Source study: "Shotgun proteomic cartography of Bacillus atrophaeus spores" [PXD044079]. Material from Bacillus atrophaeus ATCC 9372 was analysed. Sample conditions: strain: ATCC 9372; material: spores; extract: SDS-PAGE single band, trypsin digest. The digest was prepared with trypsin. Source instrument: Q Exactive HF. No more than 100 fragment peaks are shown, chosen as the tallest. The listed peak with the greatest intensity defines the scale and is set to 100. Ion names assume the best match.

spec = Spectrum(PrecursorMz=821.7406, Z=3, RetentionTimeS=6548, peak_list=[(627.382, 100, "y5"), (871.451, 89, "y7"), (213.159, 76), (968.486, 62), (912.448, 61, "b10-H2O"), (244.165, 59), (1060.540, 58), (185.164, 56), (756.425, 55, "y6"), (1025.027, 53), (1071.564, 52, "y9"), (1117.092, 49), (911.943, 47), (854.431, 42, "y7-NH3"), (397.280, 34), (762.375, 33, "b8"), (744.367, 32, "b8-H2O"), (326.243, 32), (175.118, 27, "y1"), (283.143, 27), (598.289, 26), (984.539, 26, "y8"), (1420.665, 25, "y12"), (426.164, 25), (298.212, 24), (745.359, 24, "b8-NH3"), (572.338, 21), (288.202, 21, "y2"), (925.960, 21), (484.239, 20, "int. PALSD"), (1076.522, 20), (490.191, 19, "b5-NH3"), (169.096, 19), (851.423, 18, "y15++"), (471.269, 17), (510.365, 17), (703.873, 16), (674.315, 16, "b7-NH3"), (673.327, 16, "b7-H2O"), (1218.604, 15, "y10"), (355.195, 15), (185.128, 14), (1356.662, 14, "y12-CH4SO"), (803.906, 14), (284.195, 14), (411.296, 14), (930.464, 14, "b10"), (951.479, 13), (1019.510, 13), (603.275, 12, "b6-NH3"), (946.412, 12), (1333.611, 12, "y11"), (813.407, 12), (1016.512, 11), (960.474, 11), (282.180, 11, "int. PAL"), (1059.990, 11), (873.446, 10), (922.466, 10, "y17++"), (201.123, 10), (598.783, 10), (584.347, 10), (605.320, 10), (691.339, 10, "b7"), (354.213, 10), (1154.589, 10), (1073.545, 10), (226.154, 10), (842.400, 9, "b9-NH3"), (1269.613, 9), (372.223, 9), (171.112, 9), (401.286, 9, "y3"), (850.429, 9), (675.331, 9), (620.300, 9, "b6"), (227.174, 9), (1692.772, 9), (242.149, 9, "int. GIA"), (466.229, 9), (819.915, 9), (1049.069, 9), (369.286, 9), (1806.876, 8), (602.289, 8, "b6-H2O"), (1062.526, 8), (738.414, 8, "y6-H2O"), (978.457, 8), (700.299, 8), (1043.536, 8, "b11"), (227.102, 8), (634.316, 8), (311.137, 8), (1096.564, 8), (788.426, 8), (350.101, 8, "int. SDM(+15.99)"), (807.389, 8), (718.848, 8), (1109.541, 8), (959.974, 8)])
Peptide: QTGYGIAAPALSDM(+15.99)SLDEPEIIR [very strong, 99%]
Elemental formula: C106H171N27O38S
Calculated monoisotopic mass: 2462.1999 Da
Mass error: +0.0 ppm
Intensity explained: 41%
Backbone bonds with an ion: 15 of 22
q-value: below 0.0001
From protein: Stage IV sporulation protein A (BATR1942_09270, A0ABM5LYL6)
Location: 362-384
Organism: Bacillus atrophaeus
Neutral mass: 2462.200 Da
Residues whose order the peaks leave open: Q1-I6, P9-A10, P19-E20